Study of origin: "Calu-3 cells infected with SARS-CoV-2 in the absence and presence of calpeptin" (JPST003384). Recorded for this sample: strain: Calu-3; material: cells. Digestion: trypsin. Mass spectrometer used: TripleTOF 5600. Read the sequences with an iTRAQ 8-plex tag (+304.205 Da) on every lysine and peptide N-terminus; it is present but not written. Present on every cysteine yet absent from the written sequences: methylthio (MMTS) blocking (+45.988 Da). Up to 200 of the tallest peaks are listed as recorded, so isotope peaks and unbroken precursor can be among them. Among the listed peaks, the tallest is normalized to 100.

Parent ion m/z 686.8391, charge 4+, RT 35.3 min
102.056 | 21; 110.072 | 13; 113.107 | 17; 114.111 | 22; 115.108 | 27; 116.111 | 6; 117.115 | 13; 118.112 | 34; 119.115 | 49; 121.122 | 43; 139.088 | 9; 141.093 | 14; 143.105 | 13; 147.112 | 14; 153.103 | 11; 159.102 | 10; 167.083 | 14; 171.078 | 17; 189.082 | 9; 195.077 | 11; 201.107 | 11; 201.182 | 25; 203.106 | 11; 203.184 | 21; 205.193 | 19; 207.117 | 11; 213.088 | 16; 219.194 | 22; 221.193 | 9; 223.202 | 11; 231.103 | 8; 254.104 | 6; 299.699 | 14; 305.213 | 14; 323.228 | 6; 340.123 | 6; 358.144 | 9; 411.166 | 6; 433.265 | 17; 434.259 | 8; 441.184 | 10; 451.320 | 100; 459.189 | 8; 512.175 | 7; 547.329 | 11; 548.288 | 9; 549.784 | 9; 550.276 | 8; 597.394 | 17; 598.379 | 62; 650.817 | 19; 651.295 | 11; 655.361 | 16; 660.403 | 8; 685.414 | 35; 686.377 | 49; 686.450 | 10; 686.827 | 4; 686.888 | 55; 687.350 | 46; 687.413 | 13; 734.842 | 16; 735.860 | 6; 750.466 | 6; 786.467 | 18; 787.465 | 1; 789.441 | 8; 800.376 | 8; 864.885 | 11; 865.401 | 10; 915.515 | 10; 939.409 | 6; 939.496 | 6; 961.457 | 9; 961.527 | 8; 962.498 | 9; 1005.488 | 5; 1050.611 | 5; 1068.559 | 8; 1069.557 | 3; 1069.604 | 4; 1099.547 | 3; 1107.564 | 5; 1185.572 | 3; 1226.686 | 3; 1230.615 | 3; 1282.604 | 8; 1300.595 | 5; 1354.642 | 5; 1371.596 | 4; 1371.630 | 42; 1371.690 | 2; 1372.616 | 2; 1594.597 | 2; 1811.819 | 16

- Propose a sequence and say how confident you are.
  QNLEGDHSDAPMETETSFK - 0.99

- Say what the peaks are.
  y1 +K	451.320
y2 +F	598.379
y2++	299.699
y4 +TS	786.467
y5 +E	915.515
b1 +Q	433.265
b3 +NL	660.403
b4 +E	789.441
b7++ +GDH	549.784
b8 +S	1185.572
b9 +D	1300.595
b9++	650.817
b10 +A	1371.630
b11++ +P	734.842
b12++ +M	800.376
b13++ +E	864.885
b9-H2O	1282.604
b10-NH3	1354.642
b14-H2O	1811.819
internal DHS	340.123
internal PME	358.144
internal PMET	459.189
Imm-E	102.056
Imm-H	110.072
cleaved tag	305.213
reporter ion	113.107
reporter ion	114.111
reporter ion	115.108
reporter ion	116.111
reporter ion	117.115
reporter ion	118.112
reporter ion	119.115
reporter ion	121.122
y4 isotope	787.465